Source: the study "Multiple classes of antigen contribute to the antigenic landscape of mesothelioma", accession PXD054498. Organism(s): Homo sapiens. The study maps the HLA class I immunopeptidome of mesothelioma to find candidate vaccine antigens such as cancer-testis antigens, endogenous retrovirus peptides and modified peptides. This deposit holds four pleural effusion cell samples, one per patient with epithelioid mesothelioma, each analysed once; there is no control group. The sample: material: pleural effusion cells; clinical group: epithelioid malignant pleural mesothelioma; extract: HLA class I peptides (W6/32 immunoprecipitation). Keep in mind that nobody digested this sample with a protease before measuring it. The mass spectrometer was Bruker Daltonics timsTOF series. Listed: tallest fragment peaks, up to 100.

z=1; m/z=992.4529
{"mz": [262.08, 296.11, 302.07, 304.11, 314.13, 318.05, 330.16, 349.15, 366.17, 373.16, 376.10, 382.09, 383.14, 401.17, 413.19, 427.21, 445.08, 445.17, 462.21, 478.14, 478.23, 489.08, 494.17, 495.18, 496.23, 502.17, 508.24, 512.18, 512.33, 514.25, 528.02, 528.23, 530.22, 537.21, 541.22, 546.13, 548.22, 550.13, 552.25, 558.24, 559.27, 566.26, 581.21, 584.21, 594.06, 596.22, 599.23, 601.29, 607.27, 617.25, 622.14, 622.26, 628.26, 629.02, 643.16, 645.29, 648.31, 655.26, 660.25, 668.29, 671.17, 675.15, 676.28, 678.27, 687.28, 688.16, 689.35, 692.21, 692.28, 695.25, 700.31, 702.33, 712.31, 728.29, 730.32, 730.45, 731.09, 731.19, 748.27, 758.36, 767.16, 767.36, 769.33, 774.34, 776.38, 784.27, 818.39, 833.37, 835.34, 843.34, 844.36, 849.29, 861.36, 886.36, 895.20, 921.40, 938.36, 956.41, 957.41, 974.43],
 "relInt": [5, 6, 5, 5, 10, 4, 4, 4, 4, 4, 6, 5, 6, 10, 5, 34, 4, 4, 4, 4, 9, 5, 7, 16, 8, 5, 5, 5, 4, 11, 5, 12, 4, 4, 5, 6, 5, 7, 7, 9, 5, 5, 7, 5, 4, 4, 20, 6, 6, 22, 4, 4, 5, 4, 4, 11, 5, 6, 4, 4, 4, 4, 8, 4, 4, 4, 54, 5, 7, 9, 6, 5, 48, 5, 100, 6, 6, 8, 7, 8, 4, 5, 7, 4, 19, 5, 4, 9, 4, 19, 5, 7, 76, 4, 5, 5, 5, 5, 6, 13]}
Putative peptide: SESPSELML (highly likely); else TDSPDTLIM (less likely)
The evidence is split between these peptides.
Mods: none; Formula: C41H69N9O17S; Calculated mass: 991.4532 Da; Mass error: -7.6 ppm; Bonds covered: 6 of 8; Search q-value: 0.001; Species: Homo sapiens; Precursor neutral mass: 991.446 Da; Stretches of unproven order: S1-E2, S5-E6
Fragment annotation (top candidate):
689.35 → y6
776.38 → y7
304.11 → b3
401.17 → b4
617.25 → b6
730.32 → b7
861.36 → b8
758.36 → y7-H2O
599.23 → b6-H2O
712.31 → b7-H2O
843.34 → b8-H2O
702.33 → a7
833.37 → a8
974.43 → precursor-H2O
314.13 → int(ESP)
427.21 → int(PSEL)